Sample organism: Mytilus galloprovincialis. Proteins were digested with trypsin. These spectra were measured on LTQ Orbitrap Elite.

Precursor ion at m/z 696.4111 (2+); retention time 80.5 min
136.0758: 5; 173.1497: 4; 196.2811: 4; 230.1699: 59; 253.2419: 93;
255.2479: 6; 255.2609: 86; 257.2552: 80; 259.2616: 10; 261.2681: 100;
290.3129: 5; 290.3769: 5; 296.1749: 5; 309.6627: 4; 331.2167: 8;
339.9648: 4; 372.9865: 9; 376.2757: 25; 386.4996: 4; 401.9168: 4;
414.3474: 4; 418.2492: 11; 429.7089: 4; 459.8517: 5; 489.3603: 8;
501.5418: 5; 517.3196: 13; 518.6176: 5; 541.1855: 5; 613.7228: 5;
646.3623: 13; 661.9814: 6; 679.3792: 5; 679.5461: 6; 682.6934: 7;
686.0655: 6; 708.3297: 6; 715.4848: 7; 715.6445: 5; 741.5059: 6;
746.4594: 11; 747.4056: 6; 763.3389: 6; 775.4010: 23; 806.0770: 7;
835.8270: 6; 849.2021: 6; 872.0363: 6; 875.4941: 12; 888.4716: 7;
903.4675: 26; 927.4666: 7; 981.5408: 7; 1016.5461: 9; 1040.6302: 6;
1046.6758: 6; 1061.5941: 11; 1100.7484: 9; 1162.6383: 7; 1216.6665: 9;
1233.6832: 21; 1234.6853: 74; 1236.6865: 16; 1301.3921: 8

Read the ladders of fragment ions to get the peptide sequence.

For precursor m/z 696.4111 and charge 2+: neutral mass 1390.808 Da.

Series: y; read from: C-terminus; start: water plus a proton (19.018):
y1 376.2757: +357.2579 = K(+229.16)
y2 489.3603: +113.0846 = L/I
y4 746.4594: +257.0991 = a mass that would fit A + W, or C(+57.02) + P, or E + Q
y5 875.4941: +129.0347 = E
y7 1061.5941: +186.1000 = a mass that would fit S + V
Spacing between the final y ion and MH+: 330.22 = T with the terminal +229.16

Beginning at a proton (1.007), read the b ions from the N-terminus:
b1 331.2167: +330.2094 = T with the terminal +229.16
b2 418.2492: +87.0325 = S
b3 517.3196: +99.0704 = V
b4 646.3623: +129.0427 = E
b5 775.4010: +129.0387 = E
b6 903.4675: +128.0665 = Q
b7 1016.5461: +113.0786 = L/I
The last b ion falls 357.26 short of MH+ minus water, which corresponds to K(+229.16)

The assignment is (+229.16)-TSVEEQIK(+229.16), and calculation gives its mass as 1390.807 Da. The ladders do not distinguish L from I.

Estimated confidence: 0.99
Fragment assignments: 376.2757 y1 +K(+229.16), 489.3603 y2 +I, 746.4594 y4 +EQ, 875.4941 y5 +E, 1061.5941 y7 +SV, 331.2167 b1 +(+229.16)-T, 418.2492 b2 +S, 517.3196 b3 +V, 646.3623 b4 +E, 775.4010 b5 +E, 903.4675 b6 +Q, 1016.5461 b7 +I, 747.4056 a5, 230.1699 cleaved tag